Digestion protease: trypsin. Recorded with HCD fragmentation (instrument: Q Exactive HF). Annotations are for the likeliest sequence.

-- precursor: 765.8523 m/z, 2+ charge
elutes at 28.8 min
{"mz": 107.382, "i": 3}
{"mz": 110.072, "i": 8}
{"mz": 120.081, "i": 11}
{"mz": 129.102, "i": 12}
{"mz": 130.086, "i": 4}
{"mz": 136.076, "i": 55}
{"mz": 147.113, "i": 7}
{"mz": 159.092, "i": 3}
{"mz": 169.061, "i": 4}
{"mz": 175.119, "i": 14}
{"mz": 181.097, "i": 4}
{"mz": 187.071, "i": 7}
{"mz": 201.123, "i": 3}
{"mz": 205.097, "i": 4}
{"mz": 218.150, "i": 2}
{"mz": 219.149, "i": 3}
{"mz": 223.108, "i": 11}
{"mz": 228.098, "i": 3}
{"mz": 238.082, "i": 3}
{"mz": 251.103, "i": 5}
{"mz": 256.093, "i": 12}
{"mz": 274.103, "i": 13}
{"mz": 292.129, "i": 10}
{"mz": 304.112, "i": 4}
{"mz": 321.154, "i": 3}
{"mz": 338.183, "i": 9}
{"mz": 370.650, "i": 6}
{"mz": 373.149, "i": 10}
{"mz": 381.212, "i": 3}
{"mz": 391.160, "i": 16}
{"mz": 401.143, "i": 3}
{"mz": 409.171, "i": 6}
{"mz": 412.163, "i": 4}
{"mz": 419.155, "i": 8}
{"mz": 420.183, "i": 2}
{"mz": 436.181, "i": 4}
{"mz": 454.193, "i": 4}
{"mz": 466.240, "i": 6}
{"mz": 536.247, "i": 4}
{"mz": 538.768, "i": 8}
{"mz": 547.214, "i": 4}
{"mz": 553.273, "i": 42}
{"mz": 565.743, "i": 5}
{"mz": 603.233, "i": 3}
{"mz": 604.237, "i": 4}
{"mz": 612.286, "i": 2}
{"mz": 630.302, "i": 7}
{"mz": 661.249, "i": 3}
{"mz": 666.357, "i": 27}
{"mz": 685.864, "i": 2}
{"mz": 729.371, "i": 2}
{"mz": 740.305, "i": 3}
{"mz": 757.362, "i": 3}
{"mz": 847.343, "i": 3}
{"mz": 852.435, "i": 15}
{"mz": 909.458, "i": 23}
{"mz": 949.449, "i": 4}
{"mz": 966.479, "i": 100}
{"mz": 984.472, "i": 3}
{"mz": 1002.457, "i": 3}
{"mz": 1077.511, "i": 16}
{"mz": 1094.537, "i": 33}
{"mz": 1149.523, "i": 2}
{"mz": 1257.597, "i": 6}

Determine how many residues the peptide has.
It contains 13 residues.

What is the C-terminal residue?
That is arginine (R).

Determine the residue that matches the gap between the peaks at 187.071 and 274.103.
Delta = 87.032; match: serine (S) (residue mass 87.032).

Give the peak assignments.
175.119 -> y1 +R; 338.183 -> y2 +Y; 466.240 -> y3 +Q; 553.273 -> y4 +S; 666.357 -> y5 +I; 852.435 -> y6 +W; 909.458 -> y7 +G; 966.479 -> y8 +G; 1094.537 -> y9 +Q; 1257.597 -> y10 +Y; 187.071 -> b2 +EG; 274.103 -> b3 +S; 321.154 -> y2-NH3; 536.247 -> y4-NH3; 949.449 -> y8-NH3; 1077.511 -> y9-NH3; 538.768 -> y9-H2O²⁺; 169.061 -> b2-H2O; 256.093 -> b3-H2O; 419.155 -> b4-H2O; 547.214 -> b5-H2O; 604.237 -> b6-H2O; 847.343 -> b8-H2O; 201.123 -> internal IS; 223.108 -> internal SY-CO; 251.103 -> internal SY; 292.129 -> internal YQ; 436.181 -> internal GSYQ; 136.076 -> imm(Y); 159.092 -> imm(W)

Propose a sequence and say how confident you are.
* EGSYQGGWISQYR (99%)

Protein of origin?
F5/8 type C domain-containing protein (PMEA_00001637, A0AAU9WC68, Pocillopora meandrina), residues 677 to 689.

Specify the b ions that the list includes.
b2 and b3.